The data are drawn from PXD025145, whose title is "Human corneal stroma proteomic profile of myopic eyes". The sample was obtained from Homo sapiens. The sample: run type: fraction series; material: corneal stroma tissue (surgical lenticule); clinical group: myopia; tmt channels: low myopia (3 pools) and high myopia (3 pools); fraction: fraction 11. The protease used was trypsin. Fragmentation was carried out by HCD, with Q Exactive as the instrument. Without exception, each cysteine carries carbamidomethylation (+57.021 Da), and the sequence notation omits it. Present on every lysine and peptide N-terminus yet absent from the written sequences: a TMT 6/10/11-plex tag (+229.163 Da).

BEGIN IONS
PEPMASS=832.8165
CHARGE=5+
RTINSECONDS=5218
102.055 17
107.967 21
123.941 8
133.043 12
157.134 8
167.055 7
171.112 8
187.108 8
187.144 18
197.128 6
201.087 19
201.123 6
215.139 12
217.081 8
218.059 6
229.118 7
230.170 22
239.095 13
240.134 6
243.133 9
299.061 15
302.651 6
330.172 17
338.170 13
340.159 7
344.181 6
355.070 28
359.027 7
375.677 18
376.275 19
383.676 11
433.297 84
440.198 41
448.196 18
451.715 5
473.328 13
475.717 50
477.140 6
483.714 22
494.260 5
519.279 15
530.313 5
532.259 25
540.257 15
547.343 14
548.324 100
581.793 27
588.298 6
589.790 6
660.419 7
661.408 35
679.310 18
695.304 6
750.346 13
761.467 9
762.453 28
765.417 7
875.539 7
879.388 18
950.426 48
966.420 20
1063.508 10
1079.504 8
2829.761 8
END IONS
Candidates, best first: {"SAMCAEAIVAGLSVETLEGTTLEVGCSGDM(ox)LTIN(deam)GK": 0.85}
Molecular formula: C168[13C]8H297N41[15N]2O63S4; Calculated mass: 4159.0450 Da; Precursor mass error: +0.3 ppm; Matched intensity: 43%; Bond coverage: 12 of 35; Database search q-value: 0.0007; Protein match: Transforming growth factor-beta-induced protein ig-h3 (TGFBI, Q15582); Location: 314-349; Species: Homo sapiens; Measured neutral mass: 4159.046 Da; Order taken from the database: S1-M3, V9-M30
Marked peaks: 102.055 -> imm(E); 133.043 -> imm(C(cam)); 230.170 -> intact tag; 344.181 -> internal ETL; 376.275 -> y1; 433.297 -> y2; 519.279 -> b3; 530.313 -> y3-H2O; 548.324 -> y3; 661.408 -> y4; 679.310 -> b4; 750.346 -> b5; 762.453 -> y5; 875.539 -> y6; 879.388 -> b6; 950.426 -> b7; 1063.508 -> b8